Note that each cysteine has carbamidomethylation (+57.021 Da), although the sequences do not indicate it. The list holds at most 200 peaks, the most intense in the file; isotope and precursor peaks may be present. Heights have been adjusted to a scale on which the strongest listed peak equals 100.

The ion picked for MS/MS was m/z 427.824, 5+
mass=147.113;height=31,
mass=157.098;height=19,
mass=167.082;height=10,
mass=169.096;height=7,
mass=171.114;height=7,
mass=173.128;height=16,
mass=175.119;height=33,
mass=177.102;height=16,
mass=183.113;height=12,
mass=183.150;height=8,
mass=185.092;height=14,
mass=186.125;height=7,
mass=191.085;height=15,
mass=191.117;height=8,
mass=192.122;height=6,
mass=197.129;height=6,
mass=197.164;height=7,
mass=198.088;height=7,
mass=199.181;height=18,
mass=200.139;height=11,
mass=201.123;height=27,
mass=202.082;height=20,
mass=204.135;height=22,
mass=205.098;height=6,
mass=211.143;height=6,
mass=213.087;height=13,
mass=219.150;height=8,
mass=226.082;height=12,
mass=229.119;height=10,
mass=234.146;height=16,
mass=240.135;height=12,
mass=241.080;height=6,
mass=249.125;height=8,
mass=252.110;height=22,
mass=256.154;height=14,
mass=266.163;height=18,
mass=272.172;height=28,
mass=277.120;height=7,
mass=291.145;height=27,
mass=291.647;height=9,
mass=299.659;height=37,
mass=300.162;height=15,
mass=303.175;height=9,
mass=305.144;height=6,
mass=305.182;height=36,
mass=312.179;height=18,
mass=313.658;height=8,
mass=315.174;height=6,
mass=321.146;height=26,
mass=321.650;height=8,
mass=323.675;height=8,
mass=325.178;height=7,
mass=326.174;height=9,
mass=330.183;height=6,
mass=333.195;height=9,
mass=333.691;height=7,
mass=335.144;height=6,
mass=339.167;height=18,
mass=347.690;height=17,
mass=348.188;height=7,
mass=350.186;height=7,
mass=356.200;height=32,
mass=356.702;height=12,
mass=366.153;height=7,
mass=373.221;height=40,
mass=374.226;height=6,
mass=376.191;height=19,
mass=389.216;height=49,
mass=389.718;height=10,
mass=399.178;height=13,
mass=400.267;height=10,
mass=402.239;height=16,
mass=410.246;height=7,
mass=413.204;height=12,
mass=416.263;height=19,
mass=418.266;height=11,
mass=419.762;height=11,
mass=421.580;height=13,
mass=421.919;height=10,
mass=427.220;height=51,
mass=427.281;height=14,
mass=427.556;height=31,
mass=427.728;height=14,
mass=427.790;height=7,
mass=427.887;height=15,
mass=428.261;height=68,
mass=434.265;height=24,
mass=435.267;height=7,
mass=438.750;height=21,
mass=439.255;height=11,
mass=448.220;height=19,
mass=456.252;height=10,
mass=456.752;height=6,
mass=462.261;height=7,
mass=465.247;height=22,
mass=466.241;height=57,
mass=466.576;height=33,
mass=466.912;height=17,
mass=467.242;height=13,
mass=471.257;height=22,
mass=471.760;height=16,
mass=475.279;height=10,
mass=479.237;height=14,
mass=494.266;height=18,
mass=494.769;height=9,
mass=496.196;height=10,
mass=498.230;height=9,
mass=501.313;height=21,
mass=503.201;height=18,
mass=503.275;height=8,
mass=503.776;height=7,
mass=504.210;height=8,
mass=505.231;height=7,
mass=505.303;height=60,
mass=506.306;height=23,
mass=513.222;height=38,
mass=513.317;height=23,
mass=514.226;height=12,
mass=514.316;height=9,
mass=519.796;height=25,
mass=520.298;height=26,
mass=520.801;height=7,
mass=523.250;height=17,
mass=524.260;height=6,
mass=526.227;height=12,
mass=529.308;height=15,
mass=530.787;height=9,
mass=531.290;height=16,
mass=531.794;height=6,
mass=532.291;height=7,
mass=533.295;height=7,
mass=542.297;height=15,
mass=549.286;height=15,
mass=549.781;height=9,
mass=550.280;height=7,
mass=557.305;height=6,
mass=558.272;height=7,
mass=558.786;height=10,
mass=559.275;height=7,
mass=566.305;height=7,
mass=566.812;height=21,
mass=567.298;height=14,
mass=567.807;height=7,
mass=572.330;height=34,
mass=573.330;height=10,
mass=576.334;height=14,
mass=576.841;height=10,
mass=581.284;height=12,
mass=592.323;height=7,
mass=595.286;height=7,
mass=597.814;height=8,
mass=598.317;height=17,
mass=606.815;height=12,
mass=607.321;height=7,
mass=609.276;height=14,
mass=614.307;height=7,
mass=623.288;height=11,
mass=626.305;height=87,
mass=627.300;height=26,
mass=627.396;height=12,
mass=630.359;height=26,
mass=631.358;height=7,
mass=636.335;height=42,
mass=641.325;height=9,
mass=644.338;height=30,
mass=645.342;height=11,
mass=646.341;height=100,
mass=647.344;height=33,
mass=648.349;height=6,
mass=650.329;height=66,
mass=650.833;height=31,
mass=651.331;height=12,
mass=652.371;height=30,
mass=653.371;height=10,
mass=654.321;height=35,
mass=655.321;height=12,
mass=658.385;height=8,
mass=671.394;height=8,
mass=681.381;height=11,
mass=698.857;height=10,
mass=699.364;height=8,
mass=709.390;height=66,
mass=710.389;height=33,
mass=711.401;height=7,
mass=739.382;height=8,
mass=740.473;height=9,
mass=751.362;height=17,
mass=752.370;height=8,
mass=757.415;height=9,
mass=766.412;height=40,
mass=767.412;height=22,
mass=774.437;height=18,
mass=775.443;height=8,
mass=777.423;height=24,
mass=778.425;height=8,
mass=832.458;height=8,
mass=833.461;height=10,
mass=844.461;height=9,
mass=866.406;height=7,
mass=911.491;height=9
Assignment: FNHNLLPSETAHKPDLSSK (99%)
Modifications: none | Elemental formula: C94H147N27O30 | Calculated mass: 2134.0807 Da | Backbone bonds with an ion: 14 of 18 | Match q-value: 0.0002 | Species: Homo sapiens | Observed mass: 2134.084 Da | Stretches of unproven order: F1-H3, T10-A11, L16-S17
Peak annotations:
y1: 147.113
y2: 234.146
y4: 434.265
y5: 549.286
y6: 646.341
y6++: 323.675
y7: 774.437
y8: 911.491
y8++: 456.252
y10++: 542.297
y11++: 606.815
y12++: 650.329
y13++: 698.857
y13+++: 466.241
y16^5: 348.188
b3: 399.178
b4: 513.222
b5: 626.305
b5++: 313.658
b6: 739.382
y7-NH3: 757.415
y11-H2O++: 597.814
y12-H2O++: 641.325
b3-H2O++: 191.085
b4-NH3: 496.196
b5-NH3: 609.276
b5-NH3++: 305.144
internal-PDL: 326.174
internal-NHN: 366.153
internal-PDLS: 413.204
internal-LPSE: 427.220
internal-NHNL: 479.237
y4 M+1: 435.267
y8++ M+1: 456.752
y13+++ M+1: 466.576
y13+++ M+2: 466.912
b4 M+1: 514.226
y11++ M+1: 607.321
y6 M+1: 647.344
y6 M+2: 648.349
y12++ M+1: 650.833
y12++ M+2: 651.331
y13++ M+1: 699.364
y7 M+1: 775.443

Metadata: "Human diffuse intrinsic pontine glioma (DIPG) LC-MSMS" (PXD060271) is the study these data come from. Organism(s): Homo sapiens. Sample conditions: material: cells; extract: anti-Flag immunoprecipitation. Peptides were produced with trypsin as the protease. Measured on Q Exactive HF (HCD).